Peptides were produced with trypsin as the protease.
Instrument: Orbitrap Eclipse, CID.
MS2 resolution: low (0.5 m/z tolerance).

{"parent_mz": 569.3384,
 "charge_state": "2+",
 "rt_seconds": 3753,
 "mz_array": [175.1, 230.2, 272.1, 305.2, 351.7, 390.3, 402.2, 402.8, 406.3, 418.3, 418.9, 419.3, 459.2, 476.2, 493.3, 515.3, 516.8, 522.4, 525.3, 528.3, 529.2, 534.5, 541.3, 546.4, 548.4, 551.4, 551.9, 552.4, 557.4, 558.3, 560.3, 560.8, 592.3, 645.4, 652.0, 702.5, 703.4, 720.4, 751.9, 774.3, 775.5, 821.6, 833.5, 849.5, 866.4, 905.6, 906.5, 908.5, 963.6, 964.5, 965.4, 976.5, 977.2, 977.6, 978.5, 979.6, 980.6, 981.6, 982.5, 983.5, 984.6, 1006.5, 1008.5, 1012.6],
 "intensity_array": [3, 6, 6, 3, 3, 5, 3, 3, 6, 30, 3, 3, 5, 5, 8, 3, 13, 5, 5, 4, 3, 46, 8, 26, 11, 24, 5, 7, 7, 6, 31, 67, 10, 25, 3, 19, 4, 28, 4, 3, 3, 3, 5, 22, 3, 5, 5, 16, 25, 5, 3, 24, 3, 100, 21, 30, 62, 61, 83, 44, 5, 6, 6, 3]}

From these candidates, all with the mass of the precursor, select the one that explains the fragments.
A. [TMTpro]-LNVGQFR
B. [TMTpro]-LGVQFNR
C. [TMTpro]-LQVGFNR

Option C. Ion types: b and y; matched: 4 for A, 6 for B and 10 for C.

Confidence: 99%
Interpreted peaks: 175.1 (y1), 493.3 (y4), 592.3 (y5), 720.4 (y6), 418.3 (b1), 546.4 (b2), 645.4 (b3), 702.5 (b4), 849.5 (b5), 963.6 (b6), 272.1 (y2-NH3), 476.2 (y4-NH3), 390.3 (a1), 821.6 (a5), 560.8 (precursor-H2O(2+)), 964.5 (b6 13C)